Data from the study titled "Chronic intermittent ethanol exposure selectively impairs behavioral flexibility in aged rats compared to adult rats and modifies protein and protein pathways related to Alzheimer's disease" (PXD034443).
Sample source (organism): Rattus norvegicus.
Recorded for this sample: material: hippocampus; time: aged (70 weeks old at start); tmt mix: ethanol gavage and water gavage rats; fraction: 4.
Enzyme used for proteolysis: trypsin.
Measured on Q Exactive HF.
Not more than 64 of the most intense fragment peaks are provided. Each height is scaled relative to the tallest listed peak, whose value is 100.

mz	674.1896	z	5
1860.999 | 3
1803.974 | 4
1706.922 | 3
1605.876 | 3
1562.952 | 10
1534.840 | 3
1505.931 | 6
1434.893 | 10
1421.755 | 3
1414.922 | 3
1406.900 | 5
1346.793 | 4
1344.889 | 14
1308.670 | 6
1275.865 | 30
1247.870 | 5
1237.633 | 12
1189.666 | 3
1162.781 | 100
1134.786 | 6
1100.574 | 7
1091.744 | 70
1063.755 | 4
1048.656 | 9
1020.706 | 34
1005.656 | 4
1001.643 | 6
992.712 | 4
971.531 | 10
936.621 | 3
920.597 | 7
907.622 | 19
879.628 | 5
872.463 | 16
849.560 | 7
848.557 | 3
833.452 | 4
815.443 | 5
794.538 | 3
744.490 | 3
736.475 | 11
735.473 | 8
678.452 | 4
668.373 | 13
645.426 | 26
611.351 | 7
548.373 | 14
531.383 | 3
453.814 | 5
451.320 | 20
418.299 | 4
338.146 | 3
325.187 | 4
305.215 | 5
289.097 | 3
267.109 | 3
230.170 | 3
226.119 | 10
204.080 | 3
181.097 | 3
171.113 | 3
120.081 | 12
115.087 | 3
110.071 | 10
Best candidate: [TMTpro]-K[TMTpro]GLIAAIC[Carbamidomethyl]AGPTALLAHEVGFGC[Carbamidomethyl]K[TMTpro] (prob. 99%)
Modifications: a TMTpro tag on the N-terminus, a TMTpro tag on K1, carbamidomethylation on C8, carbamidomethylation on C23 and a TMTpro tag on K24
Precursor mass error: -0.6 ppm
Matched intensity: 70%
Bond coverage: 21 of 23
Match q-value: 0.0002
From protein: Parkinson disease protein 7 homolog (Park7, O88767)
Position in protein: 99-122
Taxon: Rattus norvegicus
Neutral mass: 3365.912 Da
Order not shown by the fragments: K1-G2, C8-A9
Peak annotations:
110.071	immonium H
120.081	immonium F
171.113	int(GL)
226.119	int(AGP)
267.109	int(HE)
289.097	int(C[Carbamidomethyl]AG)
305.215	cleaved tag
338.146	int(AHE)
451.320	y1
611.351	y2
668.373	y3
794.538	b2
815.443	y4
872.463	y5
879.628	a3
907.622	b3
971.531	y6
992.712	a4
1020.706	b4
1063.755	a5
1091.744	b5
1100.574	y7
1134.786	a6
1162.781	b6
1237.633	y8
1247.870	a7
1275.865	b7
1308.670	y9
1421.755	y10
1534.840	y11
1605.876	y12
1706.922	y13
1803.974	y14
1860.999	y15
Probably mixed in: [TMTpro]-LLFGIAQPQVPPK[TMTpro], 3+, precursor 672.75. Ions: b2 531.383, y2 548.373, y3 645.426, b3 678.452, b4 735.473, y4 744.490, b5 848.557